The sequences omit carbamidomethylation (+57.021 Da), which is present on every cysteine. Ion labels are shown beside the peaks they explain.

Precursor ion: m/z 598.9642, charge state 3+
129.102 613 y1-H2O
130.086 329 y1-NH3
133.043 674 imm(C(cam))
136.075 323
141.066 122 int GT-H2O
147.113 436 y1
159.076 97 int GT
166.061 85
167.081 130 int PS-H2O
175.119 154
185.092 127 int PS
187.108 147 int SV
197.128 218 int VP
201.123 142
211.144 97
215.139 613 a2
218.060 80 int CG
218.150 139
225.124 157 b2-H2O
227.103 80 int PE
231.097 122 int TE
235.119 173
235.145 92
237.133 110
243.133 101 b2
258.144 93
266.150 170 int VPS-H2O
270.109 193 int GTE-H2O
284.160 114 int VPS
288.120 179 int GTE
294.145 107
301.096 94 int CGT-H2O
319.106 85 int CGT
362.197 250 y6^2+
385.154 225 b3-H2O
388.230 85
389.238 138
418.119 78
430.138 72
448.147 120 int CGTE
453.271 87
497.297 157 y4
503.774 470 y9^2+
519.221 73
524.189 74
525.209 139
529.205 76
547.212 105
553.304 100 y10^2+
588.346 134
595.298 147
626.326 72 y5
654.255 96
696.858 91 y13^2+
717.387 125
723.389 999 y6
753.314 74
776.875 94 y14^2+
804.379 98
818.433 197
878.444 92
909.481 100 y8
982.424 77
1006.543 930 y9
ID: ELCGTEVPSVPEHGRK
Estimated confidence: 99%
PTMs: only the fixed ones
Chemical formula: C75H123N23O26S
Precursor error: -1.3 ppm
Cleavages seen: 9 of 15
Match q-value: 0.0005
From protein: Alpha-2-macroglobulin (A2M, P01023)
Position in protein: 881-896
Specificity: one end was not made by the enzyme

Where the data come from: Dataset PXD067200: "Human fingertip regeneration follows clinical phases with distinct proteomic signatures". The analysed material came from Homo sapiens. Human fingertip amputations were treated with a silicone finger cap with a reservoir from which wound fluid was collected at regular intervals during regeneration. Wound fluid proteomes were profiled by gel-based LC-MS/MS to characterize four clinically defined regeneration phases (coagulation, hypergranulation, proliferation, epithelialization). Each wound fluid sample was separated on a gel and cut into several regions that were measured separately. Sample conditions: material: wound fluid; clinical group: fingertip amputation wound; treatment: silicone finger cap. The proteins had been digested by trypsin. What were the spectra measured on? Q Exactive HF.